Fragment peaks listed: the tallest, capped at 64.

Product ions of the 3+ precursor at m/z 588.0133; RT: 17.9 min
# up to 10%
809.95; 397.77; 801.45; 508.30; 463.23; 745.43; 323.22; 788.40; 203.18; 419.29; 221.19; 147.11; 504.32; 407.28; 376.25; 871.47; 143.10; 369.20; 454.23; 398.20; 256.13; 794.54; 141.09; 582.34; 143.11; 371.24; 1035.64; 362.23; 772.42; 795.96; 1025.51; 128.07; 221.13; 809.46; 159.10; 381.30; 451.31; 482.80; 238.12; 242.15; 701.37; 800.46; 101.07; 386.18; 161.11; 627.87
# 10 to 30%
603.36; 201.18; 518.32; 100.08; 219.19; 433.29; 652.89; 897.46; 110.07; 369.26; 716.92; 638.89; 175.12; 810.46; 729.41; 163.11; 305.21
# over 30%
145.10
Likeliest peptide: [iTRAQ8plex]-K[iTRAQ8plex]QPYEHPVR
Assignment confidence: almost certain
Modified residues: an iTRAQ 8-plex tag on the N-terminus and an iTRAQ 8-plex tag on K1
Elemental formula: C66[13C]14H128N22[15N]2O20
Monoisotopic mass: 1761.0147 Da
Share of listed intensity explained: 19%
Cleavages seen: 5 of 8
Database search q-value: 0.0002
Neutral mass: 1761.018 Da
Peak labels: {"101.07": "imm. Q", "110.07": "imm. H", "175.12": "y(1)+", "305.21": "whole tag", "369.26": "b(1)++", "371.24": "y(3)+", "433.29": "b(2)++", "508.30": "y(4)+", "582.34": "precursor-NH3+++", "627.87": "b(5)++", "897.46": "y(7)+", "1025.51": "y(8)+"}

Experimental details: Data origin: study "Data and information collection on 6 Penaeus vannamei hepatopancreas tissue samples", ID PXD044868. Origin (species): Penaeus vannamei. Experimental condition: material: hepatopancreas; treatment: white spot syndrome virus infection; time: 12 h post infection. The sample was digested using trypsin. Spectrometer: Q Exactive HF.